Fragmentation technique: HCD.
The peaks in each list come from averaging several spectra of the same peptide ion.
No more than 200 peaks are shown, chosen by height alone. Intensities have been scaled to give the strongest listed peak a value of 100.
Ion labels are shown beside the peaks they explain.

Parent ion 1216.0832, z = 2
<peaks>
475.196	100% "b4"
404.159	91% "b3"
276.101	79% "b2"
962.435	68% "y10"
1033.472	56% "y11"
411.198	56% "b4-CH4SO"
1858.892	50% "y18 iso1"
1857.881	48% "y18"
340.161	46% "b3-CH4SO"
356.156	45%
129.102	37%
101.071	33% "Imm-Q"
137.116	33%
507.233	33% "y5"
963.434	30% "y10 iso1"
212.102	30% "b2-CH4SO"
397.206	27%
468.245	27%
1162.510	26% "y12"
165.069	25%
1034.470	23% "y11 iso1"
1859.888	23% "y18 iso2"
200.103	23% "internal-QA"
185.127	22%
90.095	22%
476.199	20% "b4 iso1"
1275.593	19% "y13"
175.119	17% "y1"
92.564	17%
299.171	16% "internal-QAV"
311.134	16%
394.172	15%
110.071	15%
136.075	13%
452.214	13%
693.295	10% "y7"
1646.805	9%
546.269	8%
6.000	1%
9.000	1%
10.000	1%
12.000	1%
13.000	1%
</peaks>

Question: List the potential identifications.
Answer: {"M[Oxidation]QQAVPDKELLEAPTAGEGATCR": "99%"}

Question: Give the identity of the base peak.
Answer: Ion: b4. m/z: 475.196. Corresponds to the first 4 residues (MQQA), charge 1+.

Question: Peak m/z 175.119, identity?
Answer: That peak, m/z 175.119, is y1: the last residue (R), charge 1+.

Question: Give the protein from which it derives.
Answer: Quinolinate synthase (nadA, P11458), residues 270 to 292.

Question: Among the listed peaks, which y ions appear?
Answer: y1, y5, y7, y10, y11, y12, y13 and y18.